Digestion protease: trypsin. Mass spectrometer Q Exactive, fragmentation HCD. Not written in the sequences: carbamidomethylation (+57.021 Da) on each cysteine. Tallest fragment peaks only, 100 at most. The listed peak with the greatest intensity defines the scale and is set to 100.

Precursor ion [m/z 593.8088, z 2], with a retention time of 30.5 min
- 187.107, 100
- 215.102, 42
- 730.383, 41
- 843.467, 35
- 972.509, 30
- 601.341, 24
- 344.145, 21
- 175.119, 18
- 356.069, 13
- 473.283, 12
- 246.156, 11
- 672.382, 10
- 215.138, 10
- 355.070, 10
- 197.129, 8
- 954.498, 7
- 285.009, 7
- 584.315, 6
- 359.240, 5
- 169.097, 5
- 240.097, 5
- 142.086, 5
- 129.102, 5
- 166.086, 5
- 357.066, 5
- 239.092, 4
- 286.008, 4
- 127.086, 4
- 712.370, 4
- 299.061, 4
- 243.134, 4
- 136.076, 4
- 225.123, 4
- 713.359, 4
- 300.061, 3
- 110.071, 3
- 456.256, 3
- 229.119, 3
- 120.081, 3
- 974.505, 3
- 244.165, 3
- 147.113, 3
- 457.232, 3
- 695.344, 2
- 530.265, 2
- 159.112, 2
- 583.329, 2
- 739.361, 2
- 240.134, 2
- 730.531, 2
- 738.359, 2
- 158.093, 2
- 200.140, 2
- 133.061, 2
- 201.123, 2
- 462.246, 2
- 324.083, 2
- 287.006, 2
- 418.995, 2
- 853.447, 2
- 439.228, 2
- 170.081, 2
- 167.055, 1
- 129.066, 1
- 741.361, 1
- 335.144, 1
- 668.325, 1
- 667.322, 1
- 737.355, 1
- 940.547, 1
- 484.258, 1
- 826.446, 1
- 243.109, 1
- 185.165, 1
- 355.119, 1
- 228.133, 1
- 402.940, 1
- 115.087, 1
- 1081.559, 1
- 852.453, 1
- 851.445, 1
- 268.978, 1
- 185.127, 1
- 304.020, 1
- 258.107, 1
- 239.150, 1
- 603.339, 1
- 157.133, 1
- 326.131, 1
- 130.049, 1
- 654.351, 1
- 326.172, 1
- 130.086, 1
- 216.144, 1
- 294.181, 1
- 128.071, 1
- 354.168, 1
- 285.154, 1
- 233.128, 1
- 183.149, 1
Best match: DVELEQNLAR
How sure: 99%
Molecular formula: C49H83N15O19
Calculated monoisotopic mass: 1185.5990 Da
Backbone bonds with an ion: 8 of 9
Observed mass: 1185.603 Da
Identified fragments: LA-CO internal 157.133 | y1-NH3 158.093 | y1 175.119 | LA internal 185.127 | a2 187.107 | NL-CO internal 200.140 | VE-CO internal 201.123 | b2 215.102 | EL-CO internal 215.138 | EL-H2O internal 225.123 | NL internal 228.133 | VE internal 229.119 | EQ-H2O internal 240.097 | QN internal 243.109 | EL internal 243.134 | y2 246.156 | EQ internal 258.107 | b3-H2O 326.131 | b3 344.145 | y3 359.240 | y4-NH3 456.256 | b4 457.232 | y4 473.283 | y5-NH3 584.315 | y5 601.341 | y6-H2O 712.370 | y6-NH3 713.359 | y6 730.383 | y7-NH3 826.446 | y7 843.467 | y8-H2O 954.498 | y8 972.509